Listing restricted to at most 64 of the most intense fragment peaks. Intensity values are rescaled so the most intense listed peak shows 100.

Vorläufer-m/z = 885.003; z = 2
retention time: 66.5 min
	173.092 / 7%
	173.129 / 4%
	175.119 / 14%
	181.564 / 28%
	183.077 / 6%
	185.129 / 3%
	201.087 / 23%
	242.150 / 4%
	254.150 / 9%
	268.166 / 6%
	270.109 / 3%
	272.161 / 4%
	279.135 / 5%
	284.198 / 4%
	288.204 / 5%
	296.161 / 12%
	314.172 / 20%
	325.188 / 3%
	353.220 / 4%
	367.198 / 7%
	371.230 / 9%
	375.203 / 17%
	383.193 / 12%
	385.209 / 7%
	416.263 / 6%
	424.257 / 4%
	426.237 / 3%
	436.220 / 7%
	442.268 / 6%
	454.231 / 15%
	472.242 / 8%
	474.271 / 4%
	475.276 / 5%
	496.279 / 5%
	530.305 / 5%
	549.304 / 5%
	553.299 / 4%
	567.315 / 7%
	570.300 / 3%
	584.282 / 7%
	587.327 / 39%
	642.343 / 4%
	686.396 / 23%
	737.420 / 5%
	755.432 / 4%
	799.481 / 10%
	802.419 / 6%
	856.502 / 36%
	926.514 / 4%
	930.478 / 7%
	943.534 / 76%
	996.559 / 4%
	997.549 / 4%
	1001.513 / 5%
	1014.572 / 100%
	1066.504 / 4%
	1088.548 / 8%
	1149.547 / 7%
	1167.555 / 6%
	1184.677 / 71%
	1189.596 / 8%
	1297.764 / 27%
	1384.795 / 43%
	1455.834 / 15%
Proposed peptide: EALASLK(+42.01)ASGLVGNQLR
Estimated probability: 0.99
Calculated monoisotopic mass: 1767.9843 Da
Bonds covered: 15 of 16
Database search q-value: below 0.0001
Protein match: Elongator complex protein 1 (IKI3, Q06706)
Protein positions: 214-230
Residues the ladder does not order: E1-A2
Marked peaks:
173.092 → a_2
175.119 → y_1
183.077 → b_2-H2O
185.129 → AL internal
201.087 → b_2
242.150 → K(+42.01)A internal
254.150 → LAS-H2O internal
272.161 → LAS internal
284.198 → LK(+42.01) internal
288.204 → y_2
296.161 → b_3-H2O
314.172 → b_3
353.220 → SLK(+42.01)-H2O internal
367.198 → b_4-H2O
371.230 → SLK(+42.01) internal
385.209 → b_4
416.263 → y_3
442.268 → ASLK(+42.01) internal
454.231 → b_5-H2O
472.242 → b_5
530.305 → y_4
567.315 → b_6-H2O
570.300 → y_5-NH3
587.327 → y_5
686.396 → y_6
737.420 → b_7-H2O
755.432 → b_7
799.481 → y_7
856.502 → y_8
926.514 → y_9-NH3
943.534 → y_9
996.559 → y_10-H2O
997.549 → y_10-NH3
1014.572 → y_10
1184.677 → y_11
1297.764 → y_12
1384.795 → y_13
1455.834 → y_14

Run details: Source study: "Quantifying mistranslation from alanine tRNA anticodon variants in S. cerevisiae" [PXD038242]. Species: Saccharomyces cerevisiae. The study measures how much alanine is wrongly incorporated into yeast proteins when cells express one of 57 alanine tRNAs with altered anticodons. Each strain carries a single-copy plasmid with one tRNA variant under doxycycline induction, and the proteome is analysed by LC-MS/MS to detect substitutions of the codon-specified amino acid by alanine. Sample conditions: material: cells; medium: medium lacking leucine and uracil. The sample was digested using trypsin. Tandem mass spectra were obtained on Orbitrap Eclipse by means of HCD fragmentation.